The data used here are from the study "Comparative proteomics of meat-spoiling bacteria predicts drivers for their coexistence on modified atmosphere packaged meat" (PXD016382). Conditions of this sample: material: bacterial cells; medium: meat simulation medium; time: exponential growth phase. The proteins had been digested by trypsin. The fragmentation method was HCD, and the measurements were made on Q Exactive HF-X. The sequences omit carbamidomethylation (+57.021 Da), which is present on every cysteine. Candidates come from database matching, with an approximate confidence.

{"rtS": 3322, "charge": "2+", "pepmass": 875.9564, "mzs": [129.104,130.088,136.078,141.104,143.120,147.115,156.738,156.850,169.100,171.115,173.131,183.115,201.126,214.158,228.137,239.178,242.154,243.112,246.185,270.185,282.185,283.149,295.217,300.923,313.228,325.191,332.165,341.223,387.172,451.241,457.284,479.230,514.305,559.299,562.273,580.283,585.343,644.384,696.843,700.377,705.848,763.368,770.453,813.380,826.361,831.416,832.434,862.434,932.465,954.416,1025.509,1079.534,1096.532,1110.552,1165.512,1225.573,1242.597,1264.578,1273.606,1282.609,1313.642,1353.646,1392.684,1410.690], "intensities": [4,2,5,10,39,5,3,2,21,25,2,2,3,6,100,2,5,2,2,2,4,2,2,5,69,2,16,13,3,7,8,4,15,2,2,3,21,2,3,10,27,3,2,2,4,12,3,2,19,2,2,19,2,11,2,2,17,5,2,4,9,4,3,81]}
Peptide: VAGIPAYFTMDAGPNVK
Assignment confidence: very high, 99%
Molecular formula: C80H123N19O23S
Calculated mass: 1749.8760 Da
Mass error: +12.7 ppm
Intensity explained: 85%
Bond coverage: 14 of 16
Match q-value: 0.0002
Observed mass: 1749.898 Da
Order not fixed by the main ion series: V1-A2, P14-N15
Ion assignments: [(129.104, "y1-18"), (130.088, "y1-17"), (136.078, "Imm-Y"), (141.104, "internal-PA-28"), (143.120, "a2"), (147.115, "y1"), (169.100, "internal-PA"), (171.115, "b2"), (228.137, "b3"), (242.154, "internal-AGI"), (246.185, "y2"), (282.185, "internal-IPA"), (313.228, "a4"), (332.165, "internal-PAY"), (341.223, "b4"), (457.284, "y4"), (514.305, "y5"), (580.283, "internal-PAYFT"), (585.343, "y6"), (696.843, "y13-18^2+"), (700.377, "y7"), (705.848, "y13^2+"), (831.416, "y8"), (932.465, "y9"), (1079.534, "y10"), (1225.573, "y11-17"), (1242.597, "y11"), (1313.642, "y12"), (1392.684, "y13-18"), (1410.690, "y13")]
Apparently also in the isolation window: VTVVAGEAYVGEDSSIR/2 at m/z 876.47, with b2 201.126, y7 763.368, y8 862.434, y9 1025.509, y12 1282.609, y13 1353.646